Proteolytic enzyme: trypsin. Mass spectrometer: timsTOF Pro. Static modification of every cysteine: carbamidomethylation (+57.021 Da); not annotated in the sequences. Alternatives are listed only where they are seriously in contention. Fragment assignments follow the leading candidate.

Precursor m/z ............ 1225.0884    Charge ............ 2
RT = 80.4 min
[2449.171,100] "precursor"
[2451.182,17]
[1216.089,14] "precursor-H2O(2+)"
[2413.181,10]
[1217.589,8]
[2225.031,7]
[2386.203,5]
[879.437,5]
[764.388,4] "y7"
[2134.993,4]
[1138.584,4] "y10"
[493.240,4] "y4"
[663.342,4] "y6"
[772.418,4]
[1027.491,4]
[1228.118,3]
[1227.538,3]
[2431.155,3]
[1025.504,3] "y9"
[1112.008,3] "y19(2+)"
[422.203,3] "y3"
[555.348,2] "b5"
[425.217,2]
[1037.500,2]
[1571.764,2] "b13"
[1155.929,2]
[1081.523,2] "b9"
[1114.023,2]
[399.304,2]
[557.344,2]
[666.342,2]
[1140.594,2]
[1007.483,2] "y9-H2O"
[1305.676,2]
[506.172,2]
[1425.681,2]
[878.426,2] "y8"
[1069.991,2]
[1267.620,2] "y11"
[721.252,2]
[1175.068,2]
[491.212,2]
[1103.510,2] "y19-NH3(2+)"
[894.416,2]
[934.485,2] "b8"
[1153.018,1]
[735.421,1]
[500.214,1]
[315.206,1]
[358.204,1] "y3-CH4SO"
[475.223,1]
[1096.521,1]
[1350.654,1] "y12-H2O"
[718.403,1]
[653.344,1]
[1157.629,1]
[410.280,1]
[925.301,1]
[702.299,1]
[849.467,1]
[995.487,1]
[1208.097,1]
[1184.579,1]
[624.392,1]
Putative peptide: LISLQSEYM[Oxidation]TELFNTGIAQM[Oxidation]K
Confidence in the match: very high, 99%
Chemical formula: C107H173N25O36S2
Calculated monoisotopic mass: 2448.1916 Da
Precursor error: -12.0 ppm
Intensity explained: 56%
Cleavages seen: 12 of 20
Neutral mass: 2448.162 Da